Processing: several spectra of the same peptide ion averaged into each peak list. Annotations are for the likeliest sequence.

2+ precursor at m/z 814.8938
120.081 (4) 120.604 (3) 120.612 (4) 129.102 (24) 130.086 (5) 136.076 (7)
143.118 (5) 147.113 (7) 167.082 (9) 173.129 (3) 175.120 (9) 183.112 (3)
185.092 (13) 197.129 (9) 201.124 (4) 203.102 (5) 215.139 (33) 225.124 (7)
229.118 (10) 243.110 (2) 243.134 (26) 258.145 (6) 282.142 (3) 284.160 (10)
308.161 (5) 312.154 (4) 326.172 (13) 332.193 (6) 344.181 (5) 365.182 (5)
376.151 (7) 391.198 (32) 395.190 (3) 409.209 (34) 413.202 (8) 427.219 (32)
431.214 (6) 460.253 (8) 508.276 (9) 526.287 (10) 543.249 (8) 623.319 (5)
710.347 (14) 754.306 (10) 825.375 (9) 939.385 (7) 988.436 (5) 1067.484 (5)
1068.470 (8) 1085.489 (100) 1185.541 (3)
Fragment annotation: 129.102: y1-H2O; 130.086: y1-NH3; 136.076: imm Y; 147.113: y1; 185.092: int TT-H2O; 197.129: int VP; 201.124: y2-NH3; 203.102: int TT; 215.139: a2; 225.124: b2-H2O; 243.110: int QN; 243.134: b2; 326.172: b3-H2O; 332.193: y3; 344.181: b3; 376.151: int PYD; 427.219: b4-H2O; 460.253: y4; 526.287: b5-H2O; 543.249: y9²⁺; 623.319: y5; 710.347: y6; 754.306: int PYDSYQ; 825.375: y7; 988.436: y8; 1067.484: y9-H2O; 1068.470: y9-NH3; 1085.489: y9
Match: EITTVPYDSYQNAK
P(correct): 99%
Modifications: none
Formula: C72H109N17O26
Calculated mass: 1627.7730 Da
Protein's organism: Escherichia coli
Stretches of unproven order: E1-I2, T4-V5, N12-A13

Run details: The sample material stems from Escherichia coli. Fragmentation technique: HCD.